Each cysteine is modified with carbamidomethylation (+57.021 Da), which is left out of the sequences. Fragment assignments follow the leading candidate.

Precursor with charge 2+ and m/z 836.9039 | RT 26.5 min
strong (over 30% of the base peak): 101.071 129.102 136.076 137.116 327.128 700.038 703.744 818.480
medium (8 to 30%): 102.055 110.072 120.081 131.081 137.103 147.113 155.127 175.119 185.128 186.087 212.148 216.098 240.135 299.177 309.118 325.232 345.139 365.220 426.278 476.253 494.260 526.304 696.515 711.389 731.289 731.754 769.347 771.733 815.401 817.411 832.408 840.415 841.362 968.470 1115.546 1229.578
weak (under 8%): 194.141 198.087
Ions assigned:
101.071 Imm-Q
102.055 a1
120.081 Imm-F
137.116 y1-18
155.127 y1
212.148 y2
299.177 y3
327.128 b3-18
345.139 b3
526.304 y5
711.389 y7
840.415 y8
968.470 y9
1115.546 y10
1229.578 y11
Sequences that fit:
* ESQVNFQEGQLNSGK(+8)	firm
Theoretical neutral mass: 1671.7944 Da
Cleavages seen: 10 of 14
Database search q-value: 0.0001
Source protein: Centromere protein F (CENPF, P49454)
Position in protein: 94-108
Organism: Homo sapiens
Observed mass: 1671.793 Da
Stretches of unproven order: E1-Q3, G9-Q10, L11-N12

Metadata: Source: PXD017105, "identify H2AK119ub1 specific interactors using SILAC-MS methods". Source species: Homo sapiens. Sample details: strain: HEK293T; material: nuclear extract pull-down; extract: mononucleosome pull-down, in-gel digest; bait: H2AK119ub1 mononucleosome and unmodified H2A mononucleosome mixed. Proteins were cut into peptides with trypsin. Measured on Q Exactive (HCD).